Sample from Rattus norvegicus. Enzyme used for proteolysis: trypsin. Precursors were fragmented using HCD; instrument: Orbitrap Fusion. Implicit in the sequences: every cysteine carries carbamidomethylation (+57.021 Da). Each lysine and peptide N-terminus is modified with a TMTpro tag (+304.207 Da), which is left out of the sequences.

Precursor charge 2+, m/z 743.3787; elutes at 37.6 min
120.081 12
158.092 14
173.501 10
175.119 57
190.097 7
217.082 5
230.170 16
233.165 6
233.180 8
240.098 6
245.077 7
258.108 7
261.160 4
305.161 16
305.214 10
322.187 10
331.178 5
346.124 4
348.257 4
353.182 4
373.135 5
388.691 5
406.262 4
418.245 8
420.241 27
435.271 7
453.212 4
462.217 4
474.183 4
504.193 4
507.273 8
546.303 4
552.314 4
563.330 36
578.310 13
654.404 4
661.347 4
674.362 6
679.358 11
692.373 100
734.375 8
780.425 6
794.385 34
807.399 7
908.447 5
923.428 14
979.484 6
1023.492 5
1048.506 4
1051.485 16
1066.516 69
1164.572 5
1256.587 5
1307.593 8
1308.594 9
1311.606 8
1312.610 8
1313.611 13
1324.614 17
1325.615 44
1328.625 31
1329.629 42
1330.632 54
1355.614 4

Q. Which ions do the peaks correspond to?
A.
* 175.119 = y1 +R
* 322.187 = y2 +F
* 435.271 = y3 +L
* 563.330 = y4 +Q
* 692.373 = y5 +E
* 807.399 = y6 +D
* 908.447 = y7 +T
* 979.484 = y8 +A
* 1066.516 = y9 +S
* 420.241 = b1 +D
* 507.273 = b2 +S
* 578.310 = b3 +A
* 679.358 = b4 +T
* 794.385 = b5 +D
* 923.428 = b6 +E
* 1051.485 = b7 +Q
* 1164.572 = b8 +L
* 158.092 = y1-NH3
* 305.161 = y2-NH3
* 418.245 = y3-NH3
* 546.303 = y4-NH3
* 674.362 = y5-H2O
* 1048.506 = y9-H2O
* 661.347 = b4-H2O
* 1023.492 = a7
* 734.375 = prec-H2O++
* 217.082 = int TD
* 233.165 = int LF-CO
* 240.098 = int EQ-H2O
* 245.077 = int DE
* 258.108 = int EQ
* 261.160 = int LF
* 346.124 = int TDE
* 373.135 = int DEQ
* 474.183 = int TDEQ
* 120.081 = Imm-F
* 305.214 = tag ion

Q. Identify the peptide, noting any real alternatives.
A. DSATDEQLFR
Conf.: 0.99

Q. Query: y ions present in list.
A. y1, y2, y3, y4, y5, y6, y7, y8 and y9.